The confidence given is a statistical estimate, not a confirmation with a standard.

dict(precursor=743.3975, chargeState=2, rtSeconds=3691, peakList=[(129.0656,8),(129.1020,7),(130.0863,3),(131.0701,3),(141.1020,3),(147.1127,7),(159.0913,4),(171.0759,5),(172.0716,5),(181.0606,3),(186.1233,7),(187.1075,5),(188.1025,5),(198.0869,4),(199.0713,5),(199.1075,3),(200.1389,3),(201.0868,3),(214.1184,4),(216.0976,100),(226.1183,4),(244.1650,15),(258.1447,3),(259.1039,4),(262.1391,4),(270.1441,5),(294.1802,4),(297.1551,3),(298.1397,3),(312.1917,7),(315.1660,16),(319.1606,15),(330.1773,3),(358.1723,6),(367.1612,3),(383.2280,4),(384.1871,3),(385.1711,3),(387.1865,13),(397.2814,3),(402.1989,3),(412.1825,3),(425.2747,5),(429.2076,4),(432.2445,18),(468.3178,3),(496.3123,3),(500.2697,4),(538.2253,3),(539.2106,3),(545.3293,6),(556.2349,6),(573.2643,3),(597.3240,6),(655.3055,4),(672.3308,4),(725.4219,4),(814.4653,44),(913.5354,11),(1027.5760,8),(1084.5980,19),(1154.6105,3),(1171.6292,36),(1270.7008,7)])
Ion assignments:
y1: 147.1127
y2: 262.1391
y3: 319.1606
y4: 432.2445
y5: 545.3293
y8: 814.4653
y9: 913.5354
y10: 1027.5760
y11: 1084.5980
y12: 1171.6292
y13: 1270.7008
b2: 216.0976
b3: 315.1660
b4: 402.1989
b6: 573.2643
b7: 672.3308
y1-18: 129.1020
y1-17: 130.0863
y7-18: 725.4219
y12-17: 1154.6105
b2-18: 198.0869
b2-17: 199.0713
b3-18: 297.1551
b3-17: 298.1397
b4-18: 384.1871
b4-17: 385.1711
b6-17: 556.2349
b7-17: 655.3055
a2: 188.1025
int(GN): 172.0716
int(NV-28): 186.1233
int(VS): 187.1075
int(PT): 199.1075
int(NV): 214.1184
int(SGN): 259.1039
int(APT): 270.1441
int(PTI-18): 294.1802
int(PTI): 312.1917
int(NVSG): 358.1723
int(APTI): 383.2280
int(PTII): 425.2747
int(PTIIGD): 597.3240
Assignment: TNVSGNVAPTIIGDK (0.99)
Mods: none
Molecular formula: C63H108N18O23
Calculated mass: 1484.7835 Da
Backbone bonds with an ion: 11 of 14
From protein: Uncharacterized protein (AXG93_1052s1320, A0A176VU33)
Position in protein: 111-125
Neutral mass: 1484.780 Da
Stretches of unproven order: T1-N2, A8-T10

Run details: The sample was taken from Marchantia polymorpha. The digest was prepared with trypsin. The instrument in this experiment was Orbitrap Exploris 480; ions were fragmented by HCD.